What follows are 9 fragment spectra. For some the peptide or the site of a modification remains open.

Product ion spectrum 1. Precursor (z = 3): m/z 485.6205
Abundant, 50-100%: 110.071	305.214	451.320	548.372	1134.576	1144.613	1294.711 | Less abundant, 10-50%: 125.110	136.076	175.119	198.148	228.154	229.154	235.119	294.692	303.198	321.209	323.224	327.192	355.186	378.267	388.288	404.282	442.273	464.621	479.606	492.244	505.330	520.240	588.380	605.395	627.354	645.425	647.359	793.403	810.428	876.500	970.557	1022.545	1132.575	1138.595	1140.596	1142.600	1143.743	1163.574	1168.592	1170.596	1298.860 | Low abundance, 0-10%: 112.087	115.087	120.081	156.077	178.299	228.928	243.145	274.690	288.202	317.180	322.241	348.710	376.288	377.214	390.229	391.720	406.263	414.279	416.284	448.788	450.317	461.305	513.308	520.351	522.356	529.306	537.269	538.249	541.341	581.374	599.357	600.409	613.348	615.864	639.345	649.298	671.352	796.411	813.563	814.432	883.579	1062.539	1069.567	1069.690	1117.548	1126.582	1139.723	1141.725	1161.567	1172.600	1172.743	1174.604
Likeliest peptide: [+304.2071]-VTC[+45.9877]RPPK[+304.2071] (60%)
Annotated peaks:
mz,ion
112.087,imm(R-NH3)
274.690,y2 2+
305.214,intact tag
376.288,a1
404.282,b1
451.320,y1
505.330,b2
548.372,y2
645.425,y3
793.403,b4-NH3
810.428,b4

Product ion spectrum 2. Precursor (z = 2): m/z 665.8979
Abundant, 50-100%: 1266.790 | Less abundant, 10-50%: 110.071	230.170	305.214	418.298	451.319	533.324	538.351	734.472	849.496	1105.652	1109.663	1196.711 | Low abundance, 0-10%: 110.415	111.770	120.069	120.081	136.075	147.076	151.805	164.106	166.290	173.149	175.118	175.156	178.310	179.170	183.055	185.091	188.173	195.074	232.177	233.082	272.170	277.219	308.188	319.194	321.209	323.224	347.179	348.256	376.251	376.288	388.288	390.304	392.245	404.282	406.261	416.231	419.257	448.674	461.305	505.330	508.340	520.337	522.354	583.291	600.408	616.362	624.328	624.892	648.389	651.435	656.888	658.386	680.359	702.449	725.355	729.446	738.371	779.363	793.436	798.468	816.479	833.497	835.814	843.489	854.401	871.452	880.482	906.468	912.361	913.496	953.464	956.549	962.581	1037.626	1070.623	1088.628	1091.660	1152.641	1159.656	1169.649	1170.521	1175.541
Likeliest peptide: unknown

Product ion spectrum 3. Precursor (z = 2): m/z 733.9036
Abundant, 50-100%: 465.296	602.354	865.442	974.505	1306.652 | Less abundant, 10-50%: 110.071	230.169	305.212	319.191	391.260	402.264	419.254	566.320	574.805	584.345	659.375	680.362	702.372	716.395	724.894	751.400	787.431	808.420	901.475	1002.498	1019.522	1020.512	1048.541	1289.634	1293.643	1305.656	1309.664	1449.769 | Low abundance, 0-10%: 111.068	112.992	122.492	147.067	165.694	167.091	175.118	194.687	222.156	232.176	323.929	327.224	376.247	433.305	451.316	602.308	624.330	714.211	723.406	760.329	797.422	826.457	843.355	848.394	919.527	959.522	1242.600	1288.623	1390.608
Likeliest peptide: unassigned

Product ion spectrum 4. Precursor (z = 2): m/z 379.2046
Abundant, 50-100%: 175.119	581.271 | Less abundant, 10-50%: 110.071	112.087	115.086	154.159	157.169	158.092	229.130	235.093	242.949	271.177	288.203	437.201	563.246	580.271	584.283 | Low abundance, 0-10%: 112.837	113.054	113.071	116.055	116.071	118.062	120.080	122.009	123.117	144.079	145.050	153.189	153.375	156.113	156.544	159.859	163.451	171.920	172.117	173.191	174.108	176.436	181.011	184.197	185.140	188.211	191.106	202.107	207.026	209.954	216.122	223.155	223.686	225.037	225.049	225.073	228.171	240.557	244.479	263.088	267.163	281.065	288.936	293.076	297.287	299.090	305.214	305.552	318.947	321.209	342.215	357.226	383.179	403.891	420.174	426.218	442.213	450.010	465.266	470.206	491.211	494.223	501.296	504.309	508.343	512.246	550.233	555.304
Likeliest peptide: no confident match

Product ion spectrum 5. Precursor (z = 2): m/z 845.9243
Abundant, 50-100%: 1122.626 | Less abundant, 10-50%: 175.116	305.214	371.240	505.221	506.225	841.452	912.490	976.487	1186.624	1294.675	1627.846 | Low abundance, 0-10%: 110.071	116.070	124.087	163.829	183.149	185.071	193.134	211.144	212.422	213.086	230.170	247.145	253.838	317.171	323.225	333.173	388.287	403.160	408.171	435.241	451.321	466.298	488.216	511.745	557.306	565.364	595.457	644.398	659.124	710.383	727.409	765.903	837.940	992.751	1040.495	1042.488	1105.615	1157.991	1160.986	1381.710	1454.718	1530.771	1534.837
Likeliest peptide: no confident match

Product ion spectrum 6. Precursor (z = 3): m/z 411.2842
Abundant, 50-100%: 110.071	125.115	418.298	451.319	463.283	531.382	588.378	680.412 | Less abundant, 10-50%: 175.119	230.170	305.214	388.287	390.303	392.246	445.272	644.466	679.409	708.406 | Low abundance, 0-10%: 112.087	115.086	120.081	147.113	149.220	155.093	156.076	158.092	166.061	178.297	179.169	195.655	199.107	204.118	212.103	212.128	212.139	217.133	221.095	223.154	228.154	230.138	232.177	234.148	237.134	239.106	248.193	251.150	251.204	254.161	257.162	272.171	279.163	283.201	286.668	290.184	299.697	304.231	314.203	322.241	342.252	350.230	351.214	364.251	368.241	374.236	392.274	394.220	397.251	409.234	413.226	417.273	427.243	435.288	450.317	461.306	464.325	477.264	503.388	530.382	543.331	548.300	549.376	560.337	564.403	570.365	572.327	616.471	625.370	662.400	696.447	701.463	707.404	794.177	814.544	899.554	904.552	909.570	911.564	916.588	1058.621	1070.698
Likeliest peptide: no confident match

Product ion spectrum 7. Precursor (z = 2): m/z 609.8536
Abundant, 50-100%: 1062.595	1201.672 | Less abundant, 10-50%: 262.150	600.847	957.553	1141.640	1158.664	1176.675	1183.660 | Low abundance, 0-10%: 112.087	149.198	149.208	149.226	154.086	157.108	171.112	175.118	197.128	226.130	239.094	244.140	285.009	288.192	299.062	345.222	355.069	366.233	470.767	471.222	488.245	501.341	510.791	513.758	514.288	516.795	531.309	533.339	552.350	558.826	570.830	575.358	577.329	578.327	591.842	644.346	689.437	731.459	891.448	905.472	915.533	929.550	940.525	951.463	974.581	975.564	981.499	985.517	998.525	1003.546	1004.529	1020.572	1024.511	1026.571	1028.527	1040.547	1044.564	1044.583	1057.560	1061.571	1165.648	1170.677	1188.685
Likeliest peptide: unidentified

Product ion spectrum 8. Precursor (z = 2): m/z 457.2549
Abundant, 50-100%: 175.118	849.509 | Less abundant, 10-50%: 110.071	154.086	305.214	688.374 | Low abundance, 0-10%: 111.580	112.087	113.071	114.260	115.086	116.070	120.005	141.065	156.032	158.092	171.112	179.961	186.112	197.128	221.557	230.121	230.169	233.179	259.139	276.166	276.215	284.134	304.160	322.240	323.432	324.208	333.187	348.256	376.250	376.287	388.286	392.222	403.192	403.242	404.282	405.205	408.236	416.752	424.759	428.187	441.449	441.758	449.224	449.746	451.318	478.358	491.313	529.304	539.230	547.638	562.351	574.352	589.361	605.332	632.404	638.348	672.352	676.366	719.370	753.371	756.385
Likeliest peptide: no confident match

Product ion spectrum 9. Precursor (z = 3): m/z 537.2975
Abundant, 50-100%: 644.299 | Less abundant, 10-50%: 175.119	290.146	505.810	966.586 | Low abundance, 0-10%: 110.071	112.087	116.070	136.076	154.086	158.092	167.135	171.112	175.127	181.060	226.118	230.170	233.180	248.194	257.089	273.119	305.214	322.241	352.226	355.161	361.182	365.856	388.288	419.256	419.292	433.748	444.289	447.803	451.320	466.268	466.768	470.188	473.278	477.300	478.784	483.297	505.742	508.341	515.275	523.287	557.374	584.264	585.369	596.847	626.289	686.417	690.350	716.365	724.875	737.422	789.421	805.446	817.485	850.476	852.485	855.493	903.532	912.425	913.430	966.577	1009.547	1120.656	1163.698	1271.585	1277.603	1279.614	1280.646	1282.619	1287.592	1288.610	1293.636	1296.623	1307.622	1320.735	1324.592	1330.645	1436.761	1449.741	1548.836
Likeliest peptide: [TMTpro]-NK[TMTpro]DPGAEDR (65%)
Annotated peaks:
mz,ion
112.087,imm(R-NH3)
158.092,y1-NH3
175.119,y1
226.118,internal PGA
273.119,y2-NH3
290.146,y2
305.214,intact tag
355.161,internal PGAE
419.256,b1
470.188,internal PGAED
626.289,y6-H2O
644.299,y6
805.446,parent 2+
966.586,b3
1120.656,b5
1320.735,b7

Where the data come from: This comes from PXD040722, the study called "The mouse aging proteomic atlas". The biological material was derived from Mus musculus. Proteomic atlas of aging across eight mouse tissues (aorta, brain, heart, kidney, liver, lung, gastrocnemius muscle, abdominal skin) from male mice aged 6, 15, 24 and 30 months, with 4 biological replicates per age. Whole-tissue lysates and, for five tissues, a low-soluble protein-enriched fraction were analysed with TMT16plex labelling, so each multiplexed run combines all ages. The proteins were cleaved with trypsin. Note that the instrument was Orbitrap Fusion Lumos.